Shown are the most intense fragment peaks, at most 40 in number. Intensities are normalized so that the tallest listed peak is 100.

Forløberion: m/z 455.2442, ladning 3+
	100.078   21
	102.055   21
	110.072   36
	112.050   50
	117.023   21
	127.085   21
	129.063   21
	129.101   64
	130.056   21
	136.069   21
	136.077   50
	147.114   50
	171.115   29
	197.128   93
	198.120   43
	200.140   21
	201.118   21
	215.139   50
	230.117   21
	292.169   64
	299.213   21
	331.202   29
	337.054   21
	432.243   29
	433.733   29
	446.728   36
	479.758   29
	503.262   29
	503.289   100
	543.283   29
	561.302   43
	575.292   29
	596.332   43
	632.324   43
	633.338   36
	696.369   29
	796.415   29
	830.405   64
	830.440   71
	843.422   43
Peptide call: ELYKPTEATSPK
ID confidence: 99%
Calculated mass: 1362.7031 Da
Error: +5.6 ppm
Intensity explained: 37%
Backbone bonds with an ion: 8 of 11
Taxon: Cannabis sativa
Observed mass: 1362.711 Da
Annotation:
	100.078   21 "unknown"
	102.055   21 "a1"
	110.072   36 "unknown"
	112.050   50 "unknown"
	117.023   21 "unknown"
	127.085   21 "unknown"
	129.063   21 "unknown"
	129.101   64 "unknown"
	130.056   21 "unknown"
	136.069   21 "unknown"
	136.077   50 "imm Y"
	147.114   50 "y1"
	171.115   29 "unknown"
	197.128   93 "unknown"
	198.120   43 "unknown"
	200.140   21 "unknown"
	201.118   21 "unknown"
	215.139   50 "a2"
	230.117   21 "unknown"
	292.169   64 "unknown"
	299.213   21 "unknown"
	331.202   29 "y3"
	337.054   21 "unknown"
	432.243   29 "y4"
	433.733   29 "unknown"
	446.728   36 "unknown"
	479.758   29 "y9²⁺"
	503.262   29 "unknown"
	503.289   100 "y5"
	543.283   29 "unknown"
	561.302   43 "y10²⁺"
	575.292   29 "unknown"
	596.332   43 "unknown"
	632.324   43 "y6"
	633.338   36 "unknown"
	696.369   29 "unknown"
	796.415   29 "unknown"
	830.405   64 "unknown"
	830.440   71 "y8"
	843.422   43 "b7-H2O"

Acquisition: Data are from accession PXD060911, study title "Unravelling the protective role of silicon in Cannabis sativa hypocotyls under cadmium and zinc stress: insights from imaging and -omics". Source species: Cannabis sativa. The study asks how cadmium and zinc stress affect bast fibre formation in young hemp hypocotyls, and whether silicon protects against them. Plants were grown as control, silicon alone, cadmium, cadmium plus silicon, zinc, and zinc plus silicon, with 4 biological replicates each. Hypocotyl cell wall proteins were extracted in fractions and analysed by proteomics alongside microscopy. Conditions of this sample: material: hypocotyl; treatment: cadmium + silicon. The digestion used trypsin. Spectra were acquired by CID fragmentation; the instrument was TripleTOF 6600.